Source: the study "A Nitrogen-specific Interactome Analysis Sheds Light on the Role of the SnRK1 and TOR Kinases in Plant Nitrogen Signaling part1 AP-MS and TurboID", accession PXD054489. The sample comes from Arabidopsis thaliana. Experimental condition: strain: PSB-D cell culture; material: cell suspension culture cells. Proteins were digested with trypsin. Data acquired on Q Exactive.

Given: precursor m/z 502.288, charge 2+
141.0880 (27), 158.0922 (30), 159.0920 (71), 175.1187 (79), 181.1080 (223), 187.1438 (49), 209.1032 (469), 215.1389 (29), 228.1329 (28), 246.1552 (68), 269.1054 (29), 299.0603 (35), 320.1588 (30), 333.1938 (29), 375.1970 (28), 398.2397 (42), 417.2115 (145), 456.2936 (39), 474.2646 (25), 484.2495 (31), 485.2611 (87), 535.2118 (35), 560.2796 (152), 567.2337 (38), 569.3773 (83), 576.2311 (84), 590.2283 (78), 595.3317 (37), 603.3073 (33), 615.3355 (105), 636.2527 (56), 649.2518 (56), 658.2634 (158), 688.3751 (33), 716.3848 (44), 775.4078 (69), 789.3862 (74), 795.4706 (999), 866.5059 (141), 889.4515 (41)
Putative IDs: {"HAPELPLAR": "very high"}
Mods: none | Chemical formula: C45H74N14O12 | Calculated monoisotopic mass: 1002.5611 Da | Bonds covered: 6 of 8 | Observed mass: 1002.561 Da
Annotated peaks: 158.09 is y1-NH3; 175.12 is y1; 181.11 is a2; 209.10 is b2; 246.16 is y2; 398.24 is y7^2; 456.29 is y4; 569.38 is y5; 795.47 is y7; 866.51 is y8